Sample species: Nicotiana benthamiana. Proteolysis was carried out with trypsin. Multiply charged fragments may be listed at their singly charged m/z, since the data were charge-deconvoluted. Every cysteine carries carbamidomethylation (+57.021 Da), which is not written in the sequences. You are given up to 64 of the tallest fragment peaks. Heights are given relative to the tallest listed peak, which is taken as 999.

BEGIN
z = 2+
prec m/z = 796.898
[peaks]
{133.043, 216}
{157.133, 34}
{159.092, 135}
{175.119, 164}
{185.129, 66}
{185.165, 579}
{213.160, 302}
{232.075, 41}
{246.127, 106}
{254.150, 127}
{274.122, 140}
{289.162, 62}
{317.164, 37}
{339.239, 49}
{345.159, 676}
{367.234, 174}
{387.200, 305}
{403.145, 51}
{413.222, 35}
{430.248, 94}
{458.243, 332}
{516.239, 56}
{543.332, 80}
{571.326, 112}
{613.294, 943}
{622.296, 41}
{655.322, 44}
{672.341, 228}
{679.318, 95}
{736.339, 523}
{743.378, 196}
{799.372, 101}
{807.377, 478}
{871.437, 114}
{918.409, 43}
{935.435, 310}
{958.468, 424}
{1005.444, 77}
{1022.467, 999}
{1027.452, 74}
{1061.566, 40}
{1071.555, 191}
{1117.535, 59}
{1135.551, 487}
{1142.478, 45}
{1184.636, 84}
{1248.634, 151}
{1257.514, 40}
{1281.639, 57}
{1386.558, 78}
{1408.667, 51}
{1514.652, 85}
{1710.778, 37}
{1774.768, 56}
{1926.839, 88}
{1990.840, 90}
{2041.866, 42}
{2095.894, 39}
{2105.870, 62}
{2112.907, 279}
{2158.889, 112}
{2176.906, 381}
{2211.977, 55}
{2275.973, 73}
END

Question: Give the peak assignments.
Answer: 175.119 is y1 +R; 289.162 is y2 +N; 622.296 is y5 +SM[Oxidation]V; 679.318 is y6 +G; 736.339 is y7 +G; 807.377 is y8 +A; 935.435 is y9 +Q; 1022.467 is y10 +S; 1135.551 is y11 +L; 1248.634 is y12 +L; 1408.667 is y13 +C; 185.129 is b2 +LA; 345.159 is b3 +C; 458.243 is b4 +L; 571.326 is b5 +L; 672.341 is y7-CH4SO; 743.378 is y8-CH4SO; 871.437 is y9-CH4SO; 918.409 is y9-NH3; 958.468 is y10-CH4SO; 1005.444 is y10-NH3; 1071.555 is y11-CH4SO; 1117.535 is y11-H2O; 1184.636 is y12-CH4SO; 157.133 is a2; 317.164 is a3; 430.248 is a4; 543.332 is a5; 232.075 is int(AC); 246.127 is int(CL-CO); 274.122 is int(CL); 133.043 is Imm-C(cam)

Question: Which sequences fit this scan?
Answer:
#1 LACLLSQAGGSM[Oxidation]VNR [confident, 99%]

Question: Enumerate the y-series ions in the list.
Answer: y1, y2, y5, y6, y7, y8, y9, y10, y11, y12 and y13.

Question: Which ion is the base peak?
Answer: The peak at m/z 1022.467 is assigned to y10, which represents the last 10 residues (SQAGGSMVNR), charge 1+.

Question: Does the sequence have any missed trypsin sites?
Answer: Missed sites: 0.